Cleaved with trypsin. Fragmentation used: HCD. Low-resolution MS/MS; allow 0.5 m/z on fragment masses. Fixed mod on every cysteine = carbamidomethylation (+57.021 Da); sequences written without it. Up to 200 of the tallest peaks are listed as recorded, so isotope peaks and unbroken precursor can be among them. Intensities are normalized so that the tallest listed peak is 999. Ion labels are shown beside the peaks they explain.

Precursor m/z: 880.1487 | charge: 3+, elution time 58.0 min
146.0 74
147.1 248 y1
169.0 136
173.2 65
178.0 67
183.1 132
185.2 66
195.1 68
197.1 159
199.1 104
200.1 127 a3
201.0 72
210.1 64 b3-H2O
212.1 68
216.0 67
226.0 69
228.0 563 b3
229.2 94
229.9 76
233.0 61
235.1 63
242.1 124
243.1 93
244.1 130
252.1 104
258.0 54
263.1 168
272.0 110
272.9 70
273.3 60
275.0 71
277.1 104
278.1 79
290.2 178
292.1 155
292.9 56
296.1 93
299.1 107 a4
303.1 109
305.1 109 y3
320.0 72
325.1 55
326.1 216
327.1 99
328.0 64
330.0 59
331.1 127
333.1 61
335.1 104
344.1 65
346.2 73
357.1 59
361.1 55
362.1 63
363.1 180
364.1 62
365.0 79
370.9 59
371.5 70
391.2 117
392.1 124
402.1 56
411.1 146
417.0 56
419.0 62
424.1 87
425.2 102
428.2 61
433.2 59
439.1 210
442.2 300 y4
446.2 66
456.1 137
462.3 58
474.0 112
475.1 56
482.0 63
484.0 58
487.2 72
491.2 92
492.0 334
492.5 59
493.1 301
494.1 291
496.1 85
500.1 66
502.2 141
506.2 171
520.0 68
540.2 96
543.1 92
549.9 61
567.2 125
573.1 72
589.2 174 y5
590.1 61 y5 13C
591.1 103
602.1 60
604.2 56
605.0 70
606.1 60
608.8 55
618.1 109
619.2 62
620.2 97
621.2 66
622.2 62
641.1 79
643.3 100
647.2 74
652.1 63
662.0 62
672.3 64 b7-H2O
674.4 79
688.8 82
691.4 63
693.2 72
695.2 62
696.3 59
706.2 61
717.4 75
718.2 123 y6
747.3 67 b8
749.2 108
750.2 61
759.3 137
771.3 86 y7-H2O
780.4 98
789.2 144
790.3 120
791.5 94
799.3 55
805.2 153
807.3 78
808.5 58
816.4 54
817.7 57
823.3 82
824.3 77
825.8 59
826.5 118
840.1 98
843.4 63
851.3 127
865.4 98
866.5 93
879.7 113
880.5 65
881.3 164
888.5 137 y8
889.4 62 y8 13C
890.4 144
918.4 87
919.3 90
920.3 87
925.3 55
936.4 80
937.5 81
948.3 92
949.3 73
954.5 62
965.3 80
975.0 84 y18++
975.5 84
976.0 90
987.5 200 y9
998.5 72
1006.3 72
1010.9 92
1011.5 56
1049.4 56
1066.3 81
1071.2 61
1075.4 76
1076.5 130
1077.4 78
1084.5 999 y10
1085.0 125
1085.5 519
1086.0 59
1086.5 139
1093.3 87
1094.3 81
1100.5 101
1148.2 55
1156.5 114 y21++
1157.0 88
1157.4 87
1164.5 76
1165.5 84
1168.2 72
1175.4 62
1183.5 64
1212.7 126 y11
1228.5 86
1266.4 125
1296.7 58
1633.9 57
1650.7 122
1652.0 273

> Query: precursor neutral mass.
Subtract 1.00728 from the m/z and multiply the result by 3: 2637.424 Da.

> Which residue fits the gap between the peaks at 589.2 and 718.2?
Observed difference: 129.0. Matching residue: glutamate (E). Residue mass: 129.0.

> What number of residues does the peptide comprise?
Number of residues: 25.

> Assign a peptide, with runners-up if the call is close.
GGLVYEAGLKPNNLKPVVAEFHGTK
ID confidence: confident
Competing matches: none in contention